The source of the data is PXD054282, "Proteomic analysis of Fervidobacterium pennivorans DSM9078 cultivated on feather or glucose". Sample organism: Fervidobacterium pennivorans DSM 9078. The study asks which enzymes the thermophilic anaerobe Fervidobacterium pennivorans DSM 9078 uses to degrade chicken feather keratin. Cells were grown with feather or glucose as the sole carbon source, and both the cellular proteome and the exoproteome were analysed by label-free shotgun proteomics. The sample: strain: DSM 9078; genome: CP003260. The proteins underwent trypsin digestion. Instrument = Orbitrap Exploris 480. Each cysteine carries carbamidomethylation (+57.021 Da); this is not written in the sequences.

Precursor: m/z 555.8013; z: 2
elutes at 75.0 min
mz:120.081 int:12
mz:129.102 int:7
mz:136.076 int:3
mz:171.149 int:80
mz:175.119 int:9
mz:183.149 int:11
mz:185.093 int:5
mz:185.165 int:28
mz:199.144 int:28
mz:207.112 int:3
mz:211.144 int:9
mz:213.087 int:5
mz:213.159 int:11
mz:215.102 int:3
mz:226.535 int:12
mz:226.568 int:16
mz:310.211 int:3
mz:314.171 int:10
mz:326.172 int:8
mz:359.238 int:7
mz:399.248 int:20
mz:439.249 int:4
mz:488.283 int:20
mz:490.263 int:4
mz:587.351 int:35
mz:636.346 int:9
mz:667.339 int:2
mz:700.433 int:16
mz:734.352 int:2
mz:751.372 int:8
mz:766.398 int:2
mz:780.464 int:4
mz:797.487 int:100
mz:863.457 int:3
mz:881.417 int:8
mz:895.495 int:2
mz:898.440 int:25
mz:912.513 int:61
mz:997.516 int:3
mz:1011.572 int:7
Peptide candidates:
- IVFDFTRVN | 0.90
Modifications: none
Calculated mass: 1109.5869 Da
Mass error: +1.0 ppm
Matched intensity: 18%
Cleavages seen: 4 of 8
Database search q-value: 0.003
Observed mass: 1109.588 Da
Specificity: one end was not made by the enzyme
Peak labels:
m/z 185.17: a(2)
m/z 898.44: y(7)
m/z 120.08: imm(F)
m/z 213.16: b(2)
m/z 636.35: y(5)
m/z 751.37: y(6)
m/z 881.42: y(7)-17
m/z 997.52: y(8)
m/z 215.10: y(2)-17
m/z 734.35: y(6)-17